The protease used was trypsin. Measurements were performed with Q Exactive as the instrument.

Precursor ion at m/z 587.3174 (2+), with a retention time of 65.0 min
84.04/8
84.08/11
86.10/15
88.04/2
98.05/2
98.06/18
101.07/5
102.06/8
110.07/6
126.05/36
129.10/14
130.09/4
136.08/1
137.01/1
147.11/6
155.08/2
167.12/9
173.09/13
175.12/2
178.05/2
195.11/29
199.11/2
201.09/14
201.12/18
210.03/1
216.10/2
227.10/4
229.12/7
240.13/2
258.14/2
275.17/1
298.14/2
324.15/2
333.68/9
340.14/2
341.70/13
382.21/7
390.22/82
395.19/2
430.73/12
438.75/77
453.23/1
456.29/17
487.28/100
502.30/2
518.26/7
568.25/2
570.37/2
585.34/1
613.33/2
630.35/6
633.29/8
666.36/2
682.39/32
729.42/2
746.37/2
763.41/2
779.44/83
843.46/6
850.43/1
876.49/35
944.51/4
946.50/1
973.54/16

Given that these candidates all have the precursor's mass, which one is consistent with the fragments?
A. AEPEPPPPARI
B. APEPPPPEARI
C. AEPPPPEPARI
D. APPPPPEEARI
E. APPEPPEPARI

Answer: C

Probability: 0.99
Marked peaks: 84.04 = immonium E-H2O; 86.10 = immonium L/I; 102.06 = immonium E; 167.12 = int. PP-CO; 173.09 = a2; 195.11 = int. PP; 199.11 = int. EP-CO; 201.09 = b2; 227.10 = int. EP; 298.14 = b3; 324.15 = int. EPP; 341.70 = y6^2+; 390.22 = y7^2+; 395.19 = b4; 438.75 = y8^2+; 456.29 = y4; 487.28 = y9^2+; 518.26 = int. PPPPE; 585.34 = y5; 682.39 = y6; 779.44 = y7; 876.49 = y8; 973.54 = y9